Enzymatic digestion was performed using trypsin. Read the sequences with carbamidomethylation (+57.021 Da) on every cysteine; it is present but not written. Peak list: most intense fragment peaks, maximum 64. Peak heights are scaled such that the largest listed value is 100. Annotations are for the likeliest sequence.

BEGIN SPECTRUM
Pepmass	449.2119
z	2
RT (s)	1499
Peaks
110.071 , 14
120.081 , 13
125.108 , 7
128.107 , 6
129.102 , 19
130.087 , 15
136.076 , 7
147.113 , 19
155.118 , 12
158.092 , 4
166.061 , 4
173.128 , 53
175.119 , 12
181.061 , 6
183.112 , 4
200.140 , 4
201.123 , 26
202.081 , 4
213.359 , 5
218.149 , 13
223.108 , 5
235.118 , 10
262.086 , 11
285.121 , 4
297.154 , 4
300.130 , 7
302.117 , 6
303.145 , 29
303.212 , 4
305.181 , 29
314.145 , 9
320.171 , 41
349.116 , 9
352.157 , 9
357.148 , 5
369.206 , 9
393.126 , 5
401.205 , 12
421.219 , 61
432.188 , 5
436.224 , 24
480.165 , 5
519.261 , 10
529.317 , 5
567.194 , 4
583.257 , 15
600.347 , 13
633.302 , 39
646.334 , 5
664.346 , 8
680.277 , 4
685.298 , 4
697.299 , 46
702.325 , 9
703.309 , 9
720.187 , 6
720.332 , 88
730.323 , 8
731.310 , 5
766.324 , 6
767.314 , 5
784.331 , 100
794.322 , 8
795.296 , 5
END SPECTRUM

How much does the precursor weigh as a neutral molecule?
Computed: 896.409 Da. Method: (m/z − 1.00728) × 2.

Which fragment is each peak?
y1 +K	147.113
y2 +A	218.149
y3 +S	305.181
y4 +M	436.224
y5 +M[Oxidation]	583.257
y6 +N	697.299
y7 +S	784.331
b2 +LS	201.123
b6	680.277
y1-H2O	129.102
y1-NH3	130.087
y2-H2O	200.140
y5-CH4SO	519.261
y6-CH4SO	633.302
y7-CH4SO	720.332
y7-H2O	766.324
b2-H2O	183.112
b3-H2O	297.154
a2	173.128
internal SNM[Oxidation]	349.116
internal NM[Oxidation]M	393.126

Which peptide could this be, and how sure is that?
LSNM[Oxidation]MSAK, 95%

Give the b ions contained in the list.
b2 and b6.

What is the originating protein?
Sphingosine-1-phosphate lyase 1 (Sgpl1, Q8R0X7), residues 463 to 470.

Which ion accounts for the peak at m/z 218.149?
The signal at m/z 218.149 corresponds to y2, namely the last 2 residues (AK), charge 1+.

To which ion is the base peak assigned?
Ion: y7. m/z: 784.331. Corresponds to the last 7 residues (SNMMSAK), charge 1+.